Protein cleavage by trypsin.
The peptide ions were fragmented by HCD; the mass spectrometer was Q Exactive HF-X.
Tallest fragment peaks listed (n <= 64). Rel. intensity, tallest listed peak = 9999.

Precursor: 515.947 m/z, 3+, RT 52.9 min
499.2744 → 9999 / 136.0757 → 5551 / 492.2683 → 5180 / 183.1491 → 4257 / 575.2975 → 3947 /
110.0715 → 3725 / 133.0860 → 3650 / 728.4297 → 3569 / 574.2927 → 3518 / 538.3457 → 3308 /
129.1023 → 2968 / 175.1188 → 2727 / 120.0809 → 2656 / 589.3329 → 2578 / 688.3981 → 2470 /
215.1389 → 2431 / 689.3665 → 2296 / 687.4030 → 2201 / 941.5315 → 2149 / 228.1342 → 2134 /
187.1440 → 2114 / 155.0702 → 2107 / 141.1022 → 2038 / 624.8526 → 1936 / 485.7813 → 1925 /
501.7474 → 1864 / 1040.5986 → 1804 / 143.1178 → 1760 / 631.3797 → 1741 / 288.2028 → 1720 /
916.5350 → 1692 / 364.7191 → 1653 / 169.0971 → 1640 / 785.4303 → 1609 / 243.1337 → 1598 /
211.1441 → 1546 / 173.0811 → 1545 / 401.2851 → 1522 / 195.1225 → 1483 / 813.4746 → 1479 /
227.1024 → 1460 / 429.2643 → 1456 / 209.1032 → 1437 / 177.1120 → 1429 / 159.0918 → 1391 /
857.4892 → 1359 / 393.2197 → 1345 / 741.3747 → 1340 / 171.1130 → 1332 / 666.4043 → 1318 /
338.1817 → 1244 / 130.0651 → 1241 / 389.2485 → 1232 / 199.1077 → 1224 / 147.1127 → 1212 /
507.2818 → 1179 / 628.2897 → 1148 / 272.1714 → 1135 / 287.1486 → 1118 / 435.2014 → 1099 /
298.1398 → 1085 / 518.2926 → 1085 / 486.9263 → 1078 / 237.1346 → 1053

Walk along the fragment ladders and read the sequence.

For the precursor at m/z 515.947 in charge state 3+, the neutral mass is 1544.819 Da.

Take water plus a proton (19.018) as the start and read the y series from the C-terminus:
y1 175.1188: +156.1010 = R
y2 288.2028: +113.0840 = L/I
y3 401.2851: +113.0823 = L/I
y4 538.3457: +137.0606 = H
y5 666.4043: +128.0586 = Q
y6 813.4746: +147.0703 = F
y7 941.5315: +128.0569 = Q
y8 1040.5986: +99.0671 = V
Difference between MH+ and the last y ion: 505.23 = an open gap

b series, read from the N-terminus, beginning at a proton (1.007):
b2 169.0971: +168.0898 = a gap (could be A + P, in either order)
b3 298.1398: +129.0427 = E

b 298.1398 plus y 1040.5986 differs from the neutral mass plus two protons by 208.10 = a gap (could be A + H, in either order)

Combined: [168.0898 Da]E[208.10 Da]VQFQHLLR. These steps give only the mass of each gap. Any L could be I.

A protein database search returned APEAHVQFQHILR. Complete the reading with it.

168.0898: AP, 168.090 by calculation
208.10: AH, 208.096 by calculation
The whole peptide comes to 1544.821 Da, against 1544.819 measured.

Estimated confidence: secure
Peak annotations: 175.1188 -> y1 | 288.2028 -> y2 | 401.2851 -> y3 | 538.3457 -> y4 | 666.4043 -> y5 | 813.4746 -> y6 | 941.5315 -> y7 | 1040.5986 -> y8 | 589.3329 -> y9++ | 624.8526 -> y10++ | 689.3665 -> y11++ | 492.2683 -> y12+++ | 169.0971 -> b2 | 298.1398 -> b3 | 141.1022 -> a2 | 435.2014 -> internal-PEAH | 110.0715 -> immonium H | 120.0809 -> immonium F